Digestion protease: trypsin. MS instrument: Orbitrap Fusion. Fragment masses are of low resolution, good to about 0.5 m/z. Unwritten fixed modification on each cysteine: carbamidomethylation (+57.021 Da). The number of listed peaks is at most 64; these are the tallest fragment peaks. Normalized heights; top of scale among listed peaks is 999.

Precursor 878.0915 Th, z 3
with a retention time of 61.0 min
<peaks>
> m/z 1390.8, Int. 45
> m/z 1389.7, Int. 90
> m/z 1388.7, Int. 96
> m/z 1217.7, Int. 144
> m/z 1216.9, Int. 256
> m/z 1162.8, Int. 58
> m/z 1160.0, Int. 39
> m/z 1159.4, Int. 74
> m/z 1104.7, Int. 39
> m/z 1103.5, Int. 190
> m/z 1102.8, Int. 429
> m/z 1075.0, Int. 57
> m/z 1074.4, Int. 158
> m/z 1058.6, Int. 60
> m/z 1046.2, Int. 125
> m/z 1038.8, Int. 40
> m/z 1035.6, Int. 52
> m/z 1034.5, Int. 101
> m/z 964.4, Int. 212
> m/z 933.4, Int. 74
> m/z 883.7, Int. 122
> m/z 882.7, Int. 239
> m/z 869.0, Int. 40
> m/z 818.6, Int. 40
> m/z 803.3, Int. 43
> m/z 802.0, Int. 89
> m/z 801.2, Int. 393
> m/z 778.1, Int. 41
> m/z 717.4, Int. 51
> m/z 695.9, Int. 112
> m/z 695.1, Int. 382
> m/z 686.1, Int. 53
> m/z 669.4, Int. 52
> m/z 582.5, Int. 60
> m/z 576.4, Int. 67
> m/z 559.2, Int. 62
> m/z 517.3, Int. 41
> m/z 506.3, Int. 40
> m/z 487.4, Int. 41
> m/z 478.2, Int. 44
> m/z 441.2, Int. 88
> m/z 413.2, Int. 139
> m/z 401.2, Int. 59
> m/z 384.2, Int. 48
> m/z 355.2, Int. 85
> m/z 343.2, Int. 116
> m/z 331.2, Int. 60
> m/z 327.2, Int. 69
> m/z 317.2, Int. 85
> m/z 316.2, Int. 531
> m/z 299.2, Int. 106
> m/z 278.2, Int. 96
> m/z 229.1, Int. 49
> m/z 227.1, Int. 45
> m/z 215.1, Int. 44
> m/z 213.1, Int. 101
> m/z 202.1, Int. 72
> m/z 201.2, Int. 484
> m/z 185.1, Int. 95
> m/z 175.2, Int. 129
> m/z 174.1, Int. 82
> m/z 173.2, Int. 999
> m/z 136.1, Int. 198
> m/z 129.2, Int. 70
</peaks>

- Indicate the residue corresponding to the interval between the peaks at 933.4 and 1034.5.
  Gap: 101.1 | Match: threonine (T) | Residue mass: 101.0

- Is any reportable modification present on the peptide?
  Modifications to report: none.

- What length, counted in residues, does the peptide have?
  23 amino acid residues.

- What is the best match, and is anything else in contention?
  TVDIGGYYYPDPEKTSEVMRPSK (confidence 99%)

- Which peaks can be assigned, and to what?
  173.2  a2
316.2  b3
201.2  b2
1102.8  y19++
801.2  y14++
695.1  y12++
1216.9  y21++
882.7  y15++
964.4  y16++
136.1  imm Y
1074.4  y18++
1034.5  y9
1388.7  y12
1389.7  y12 isotope
933.4  y8
129.2  y1-H2O
331.2  y3
401.2  a4
1162.8  y10
686.1  y12-H2O++
1035.6  y9 isotope
717.4  y6
487.4  y4

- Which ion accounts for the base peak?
  Assignment for m/z 173.2: a2, i.e. the first 2 residues (TV), charge 1+, minus CO.

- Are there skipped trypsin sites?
  The chain stayed uncut after K14, which makes 1.

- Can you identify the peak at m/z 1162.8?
  m/z 1162.8 represents y10, namely the last 10 residues (KTSEVMRPSK), charge 1+.